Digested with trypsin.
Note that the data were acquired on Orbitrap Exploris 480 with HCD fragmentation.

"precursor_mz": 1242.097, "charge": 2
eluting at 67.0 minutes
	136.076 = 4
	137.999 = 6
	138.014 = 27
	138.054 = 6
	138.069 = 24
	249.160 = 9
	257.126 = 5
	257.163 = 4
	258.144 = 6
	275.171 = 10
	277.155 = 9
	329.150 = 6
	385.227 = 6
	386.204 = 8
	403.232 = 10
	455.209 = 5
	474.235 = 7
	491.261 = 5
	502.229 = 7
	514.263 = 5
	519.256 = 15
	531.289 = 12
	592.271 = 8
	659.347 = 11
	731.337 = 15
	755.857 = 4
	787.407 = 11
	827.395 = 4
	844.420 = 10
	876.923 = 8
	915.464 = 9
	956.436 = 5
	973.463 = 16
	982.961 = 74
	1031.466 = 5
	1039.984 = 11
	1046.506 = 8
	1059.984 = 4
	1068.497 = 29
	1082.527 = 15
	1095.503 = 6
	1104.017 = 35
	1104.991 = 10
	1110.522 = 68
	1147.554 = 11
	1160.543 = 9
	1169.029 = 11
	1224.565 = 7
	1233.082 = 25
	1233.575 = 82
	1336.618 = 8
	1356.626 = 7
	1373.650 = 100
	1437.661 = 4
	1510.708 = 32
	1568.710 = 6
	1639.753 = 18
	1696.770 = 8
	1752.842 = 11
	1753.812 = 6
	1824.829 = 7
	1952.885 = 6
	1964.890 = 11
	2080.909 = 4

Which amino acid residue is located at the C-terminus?
Lysine [K].

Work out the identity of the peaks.
ion	m/z
y2	275.17
y3	403.23
y4	531.29
y5	659.35
y6	787.41
y7	915.46
y8	1046.51
y9	1147.55
y11	1373.65
y12	1510.71
y12++	755.86
y13	1639.75
y14	1752.84
y14++	876.92
y16++	982.96
y17++	1039.98
y18++	1068.50
y19++	1104.02
y20++	1160.54
b2	277.16
b5	519.26
b7	731.34
b8	844.42
b9	973.46
b10	1110.52
b12	1336.62
b13	1437.66
b14	1568.71
b15	1696.77
b16	1824.83
b17	1952.89
b20++	1169.03
y2-H2O	257.16
y2-NH3	258.14
y3-NH3	386.20
y4-NH3	514.26
y11-NH3	1356.63
y17-NH3++	1031.47
y18-NH3++	1059.98
y19-NH3++	1095.50
b5-NH3	502.23
b8-NH3	827.40
b9-NH3	956.44
a2	249.16
a5	491.26
a10	1082.53
parent-H2O++	1233.08
parent-NH3++	1233.58
internal-QQ	257.13
internal-PDIEH	592.27
immonium Y	136.08

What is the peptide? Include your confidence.
YLAGNPDIEHPETMQQQQQQK
Match confidence: 0.90

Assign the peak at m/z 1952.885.
You are looking at b17 at m/z 1952.885, which corresponds to the first 17 residues (YLAGNPDIEHPETMQQQ), charge 1+.